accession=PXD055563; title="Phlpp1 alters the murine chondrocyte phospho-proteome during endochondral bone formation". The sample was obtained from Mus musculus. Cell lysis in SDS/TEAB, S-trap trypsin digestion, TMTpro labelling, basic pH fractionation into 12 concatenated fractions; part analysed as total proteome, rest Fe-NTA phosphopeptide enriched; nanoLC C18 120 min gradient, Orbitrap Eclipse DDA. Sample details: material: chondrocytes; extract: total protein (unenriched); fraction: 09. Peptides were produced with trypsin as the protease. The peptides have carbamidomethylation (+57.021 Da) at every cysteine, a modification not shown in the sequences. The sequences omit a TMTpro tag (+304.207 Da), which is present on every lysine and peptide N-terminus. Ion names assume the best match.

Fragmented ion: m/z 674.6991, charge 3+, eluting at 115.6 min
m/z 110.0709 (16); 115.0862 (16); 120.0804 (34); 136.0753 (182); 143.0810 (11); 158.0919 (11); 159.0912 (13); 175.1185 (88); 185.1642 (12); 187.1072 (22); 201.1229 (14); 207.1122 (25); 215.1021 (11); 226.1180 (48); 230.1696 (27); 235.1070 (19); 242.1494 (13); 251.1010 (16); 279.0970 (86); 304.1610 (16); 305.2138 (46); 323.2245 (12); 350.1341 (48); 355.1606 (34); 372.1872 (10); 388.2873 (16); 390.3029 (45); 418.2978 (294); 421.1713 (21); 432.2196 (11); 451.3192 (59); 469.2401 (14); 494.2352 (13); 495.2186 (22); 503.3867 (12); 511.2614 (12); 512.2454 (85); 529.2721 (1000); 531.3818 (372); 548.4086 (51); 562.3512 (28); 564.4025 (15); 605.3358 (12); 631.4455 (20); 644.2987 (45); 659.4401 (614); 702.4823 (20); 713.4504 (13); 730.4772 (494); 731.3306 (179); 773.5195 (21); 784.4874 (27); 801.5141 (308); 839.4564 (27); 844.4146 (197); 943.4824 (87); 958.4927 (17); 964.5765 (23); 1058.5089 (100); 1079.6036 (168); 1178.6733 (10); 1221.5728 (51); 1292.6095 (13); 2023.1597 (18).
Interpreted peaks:
| m/z | ion |
|---|---|
| 115.0862 | internal AA-CO |
| 136.0753 | immonium Y |
| 143.0810 | internal AA |
| 158.0919 | y1-NH3 |
| 175.1185 | y1 |
| 187.1072 | internal DV-CO |
| 201.1229 | internal LS |
| 207.1122 | internal AY-CO |
| 215.1021 | internal DV |
| 226.1180 | internal PQ |
| 235.1070 | internal AY |
| 242.1494 | internal IQ |
| 251.1010 | internal YD-CO |
| 279.0970 | internal YD |
| 304.1610 | y2 |
| 305.2138 | intact tag |
| 350.1341 | internal AYD |
| 355.1606 | internal PQE |
| 390.3029 | a1 |
| 418.2978 | b1 |
| 421.1713 | internal AAYD |
| 432.2196 | y3 |
| 503.3867 | a2 |
| 511.2614 | y4-H2O |
| 512.2454 | y4-NH3 |
| 529.2721 | y4 |
| 531.3818 | b2 |
| 631.4455 | a3 |
| 644.2987 | y5 |
| 659.4401 | b3 |
| 702.4823 | a4 |
| 713.4504 | b4-NH3 |
| 730.4772 | b4 |
| 731.3306 | y6 |
| 773.5195 | a5 |
| 784.4874 | b5-NH3 |
| 801.5141 | b5 |
| 844.4146 | y7 |
| 943.4824 | y8 |
| 964.5765 | b6 |
| 1058.5089 | y9 |
| 1079.6036 | b7 |
| 1178.6733 | b8 |
| 1221.5728 | y10 |
| 1292.6095 | y11 |
Proposed peptide: LIQAAYDVLSDPQER
Est. probability: 0.99
Alternatives: n/a
Modifications: only the fixed ones
Chemical formula: C83[13C]7H145N21[15N]2O29
Monoisotopic mass: 2021.0754 Da
Error: +0.0 ppm
Intensity explained: 92%
Cleavages seen: 14 of 14
Order taken from the database: none